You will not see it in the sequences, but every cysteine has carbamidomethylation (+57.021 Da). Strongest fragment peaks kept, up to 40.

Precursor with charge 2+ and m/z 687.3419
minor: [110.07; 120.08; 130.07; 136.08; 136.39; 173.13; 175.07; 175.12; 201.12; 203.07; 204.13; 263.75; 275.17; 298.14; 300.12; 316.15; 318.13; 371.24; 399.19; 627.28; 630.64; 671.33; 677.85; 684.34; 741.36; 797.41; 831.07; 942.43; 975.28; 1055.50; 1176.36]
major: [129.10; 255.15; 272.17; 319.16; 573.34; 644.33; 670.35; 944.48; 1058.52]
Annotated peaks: y_2+ +GK 204.13 | y_3+ +N[Deamidated] 319.16 | y_6+ +DHI 684.34 | y_7+ +L 797.41 | y_8+ +F 944.48 | y_9+ +N 1058.52 | b_2+ +DS 203.07 | b_3+ +I 316.15 | b_8+ 942.43 | b_9+ +I 1055.50 | y_1-H2O+ 129.10 | b_3-H2O+ 298.14 | a_2+ 175.07 | imm H 110.07 | imm F 120.08
Proposed sequence: DSINFLDHIN[Deamidated]GK - secure, 98%
Modified residues: deamidation on N10
Chemical formula: C60H92N16O21
Calculated monoisotopic mass: 1372.6623 Da
Error: +5.1 ppm
Backbone bonds with an ion: 8 of 11
Protein: Zinc finger matrin-type protein 2 (ZMAT2, Q96NC0)
Protein's organism: Homo sapiens
Measured neutral mass: 1372.669 Da

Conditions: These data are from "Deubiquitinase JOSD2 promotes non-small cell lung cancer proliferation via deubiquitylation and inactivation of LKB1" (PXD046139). The sample was obtained from Homo sapiens. 293FT/293T cells expressing JOSD2-HA or JOSD2-SBP (or vector); NP40/RIPA lysis; HA-bead or streptavidin pull-down; on-bead trypsin digestion; LC-MS/MS on a Q Exactive Plus. Conditions of this sample: material: cell lysate affinity pull-down. Protein cleavage by trypsin. Run on Q Exactive Plus, fragmented with HCD.